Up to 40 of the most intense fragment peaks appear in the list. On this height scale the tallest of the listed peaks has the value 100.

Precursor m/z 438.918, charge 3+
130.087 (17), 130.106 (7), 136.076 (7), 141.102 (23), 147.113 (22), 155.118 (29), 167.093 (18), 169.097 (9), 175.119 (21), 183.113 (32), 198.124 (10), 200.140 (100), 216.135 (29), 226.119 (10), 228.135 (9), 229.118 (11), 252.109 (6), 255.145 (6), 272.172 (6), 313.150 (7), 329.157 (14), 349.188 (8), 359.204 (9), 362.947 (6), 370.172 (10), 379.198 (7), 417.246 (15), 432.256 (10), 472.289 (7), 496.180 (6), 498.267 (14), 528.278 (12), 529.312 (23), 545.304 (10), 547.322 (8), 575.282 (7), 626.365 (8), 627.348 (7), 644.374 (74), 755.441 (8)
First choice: NILDSKPSANKK
Probability: 90%
Modified residues: none
Formula: C56H99N17O19
Intensity explained: 54%
Bonds covered: 4 of 11
Organism: Equus caballus
Precursor neutral mass: 1313.732 Da
Order not shown by the fragments: N1-I2, L3-K6, S8-K11
Peaks accounted for: 130.09 (y1-NH3) | 147.11 (y1) | 198.12 (int. SK-H2O) | 200.14 (a2) | 216.14 (int. SK) | 228.14 (b2) | 229.12 (int. LD) | 370.17 (int. PSAN) | 498.27 (int. PSANK) | 529.31 (y5-H2O) | 547.32 (y5) | 626.37 (y6-H2O) | 627.35 (y6-NH3) | 644.37 (y6) | 755.44 (y7-NH3)

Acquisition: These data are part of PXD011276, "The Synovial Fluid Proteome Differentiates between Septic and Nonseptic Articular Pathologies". Species sampled: Equus caballus. Recorded for this sample: material: synovial fluid; health: healthy; collection: post mortem, abattoir; extract: ProteoMiner low-abundance protein enrichment, on-bead tryptic digest. The peptides come from proteins digested with trypsin. Instrument = Q Exactive.